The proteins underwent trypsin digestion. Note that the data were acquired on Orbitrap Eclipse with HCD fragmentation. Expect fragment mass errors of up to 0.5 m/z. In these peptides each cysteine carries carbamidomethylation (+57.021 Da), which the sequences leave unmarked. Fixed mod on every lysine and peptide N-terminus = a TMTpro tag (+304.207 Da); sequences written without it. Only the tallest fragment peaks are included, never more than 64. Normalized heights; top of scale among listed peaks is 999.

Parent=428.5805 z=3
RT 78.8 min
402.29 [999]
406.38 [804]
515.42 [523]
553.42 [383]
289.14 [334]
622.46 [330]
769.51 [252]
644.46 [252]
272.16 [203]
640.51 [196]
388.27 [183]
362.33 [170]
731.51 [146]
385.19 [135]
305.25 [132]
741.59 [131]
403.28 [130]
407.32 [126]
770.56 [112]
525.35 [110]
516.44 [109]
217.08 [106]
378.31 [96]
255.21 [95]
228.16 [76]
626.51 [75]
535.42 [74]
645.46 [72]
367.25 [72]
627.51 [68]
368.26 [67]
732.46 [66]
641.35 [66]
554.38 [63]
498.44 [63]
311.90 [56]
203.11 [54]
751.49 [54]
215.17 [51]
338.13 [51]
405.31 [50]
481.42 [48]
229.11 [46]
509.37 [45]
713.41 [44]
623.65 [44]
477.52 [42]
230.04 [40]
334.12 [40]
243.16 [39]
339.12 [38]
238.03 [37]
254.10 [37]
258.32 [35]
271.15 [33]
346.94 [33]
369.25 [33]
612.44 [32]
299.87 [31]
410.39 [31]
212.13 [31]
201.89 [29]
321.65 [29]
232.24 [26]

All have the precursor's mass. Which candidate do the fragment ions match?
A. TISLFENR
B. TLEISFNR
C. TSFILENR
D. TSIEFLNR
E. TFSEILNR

Candidate E. Matched b and y ions: 2 for A, 2 for B, 4 for C, 4 for D and 11 for E.

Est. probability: 99%
Marked peaks: 258.32 (y4^2); 272.16 (y2-17); 289.14 (y2); 378.31 (a1); 402.29 (y3); 403.28 (y3 M+1); 406.38 (b1); 407.32 (b1 M+1); 515.42 (y4); 516.44 (y4 M+1); 525.35 (a2); 535.42 (b2-18); 553.42 (b2); 554.38 (b2 M+1); 612.44 (a3); 622.46 (b3-18); 623.65 (b3-18 M+1); 640.51 (b3); 641.35 (b3 M+1); 644.46 (y5); 645.46 (y5 M+1); 731.51 (y6); 732.46 (y6 M+1); 751.49 (b4-18); 769.51 (b4); 770.56 (b4 M+1)